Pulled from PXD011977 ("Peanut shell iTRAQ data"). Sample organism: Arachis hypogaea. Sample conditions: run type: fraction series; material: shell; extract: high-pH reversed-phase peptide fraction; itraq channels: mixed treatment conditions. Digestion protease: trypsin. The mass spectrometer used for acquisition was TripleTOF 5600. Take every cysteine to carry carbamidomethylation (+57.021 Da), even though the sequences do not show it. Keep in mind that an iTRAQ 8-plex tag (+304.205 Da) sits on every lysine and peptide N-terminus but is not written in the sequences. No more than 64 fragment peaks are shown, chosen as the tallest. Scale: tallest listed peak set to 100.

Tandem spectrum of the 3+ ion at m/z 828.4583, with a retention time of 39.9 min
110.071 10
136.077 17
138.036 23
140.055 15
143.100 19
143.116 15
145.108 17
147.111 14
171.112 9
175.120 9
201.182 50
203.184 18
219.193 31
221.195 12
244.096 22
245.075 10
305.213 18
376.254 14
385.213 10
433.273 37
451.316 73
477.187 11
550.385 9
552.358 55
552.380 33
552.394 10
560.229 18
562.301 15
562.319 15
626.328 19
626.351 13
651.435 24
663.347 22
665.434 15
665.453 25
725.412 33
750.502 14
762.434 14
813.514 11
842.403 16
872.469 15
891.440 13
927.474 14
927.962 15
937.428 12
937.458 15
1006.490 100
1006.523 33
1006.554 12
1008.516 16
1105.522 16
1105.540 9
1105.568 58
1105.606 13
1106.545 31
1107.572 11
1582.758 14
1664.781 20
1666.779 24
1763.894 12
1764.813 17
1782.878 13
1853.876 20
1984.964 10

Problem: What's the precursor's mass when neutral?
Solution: 2482.353 Da, the result of (m/z minus 1.00728) times 3.

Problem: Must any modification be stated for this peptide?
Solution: No.

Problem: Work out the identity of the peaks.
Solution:
451.32: y1
550.39: y2
651.44: y3
750.50: y4
376.25: b1
626.35: b3
725.41: b4
872.47: b5
136.08: imm(Y)
305.21: cleaved tag

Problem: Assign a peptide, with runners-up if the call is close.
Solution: ASYVFYDENLNLVTVK - 99%

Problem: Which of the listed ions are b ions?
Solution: b1, b3, b4 and b5.

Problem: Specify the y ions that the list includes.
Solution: y1, y2, y3 and y4.

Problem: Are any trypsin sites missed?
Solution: No site was missed.

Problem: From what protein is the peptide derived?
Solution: Tyrosinase copper-binding domain-containing protein (Ahy_A03g010959, A0A445DP80), residues 380 to 395; number of other genes with the same peptide: 1.